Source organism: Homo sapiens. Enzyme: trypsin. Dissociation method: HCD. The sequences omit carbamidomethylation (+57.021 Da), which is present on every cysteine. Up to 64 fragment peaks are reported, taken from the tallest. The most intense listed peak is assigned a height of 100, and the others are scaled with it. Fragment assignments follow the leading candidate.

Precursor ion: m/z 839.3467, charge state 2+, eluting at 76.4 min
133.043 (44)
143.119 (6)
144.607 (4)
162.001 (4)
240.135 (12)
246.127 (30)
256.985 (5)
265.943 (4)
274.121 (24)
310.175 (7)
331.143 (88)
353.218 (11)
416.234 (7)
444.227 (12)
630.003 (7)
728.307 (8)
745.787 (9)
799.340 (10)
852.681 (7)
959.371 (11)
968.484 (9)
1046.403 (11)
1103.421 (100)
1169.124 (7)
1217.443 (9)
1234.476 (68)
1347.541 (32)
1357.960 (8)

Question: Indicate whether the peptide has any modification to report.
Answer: Modifications to report: none.

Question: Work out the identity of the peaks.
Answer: 310.18: y2 +YK | 728.31: y6 | 799.34: y7 +A | 959.37: y8 +C | 1046.40: y9 +S | 1103.42: y10 +G | 1234.48: y11 +M | 1347.54: y12 +I | 331.14: b3 +GIC | 444.23: b4 +I | 1217.44: y11-NH3 | 745.79: y13-NH3(2+) | 143.12: a2 | 416.23: a4 | 246.13: int IC-CO | 274.12: int IC | 133.04: immonium C(cam)

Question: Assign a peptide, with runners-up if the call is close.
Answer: GICIMGSCACNSGYK
Confidence in the match: confident

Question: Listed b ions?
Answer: b3 and b4.

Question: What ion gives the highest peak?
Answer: m/z: 1103.421 | Ion: y10 | Description: the last 10 residues (GSCACNSGYK), charge 1+

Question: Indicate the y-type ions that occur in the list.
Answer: y2, y6, y7, y8, y9, y10, y11 and y12.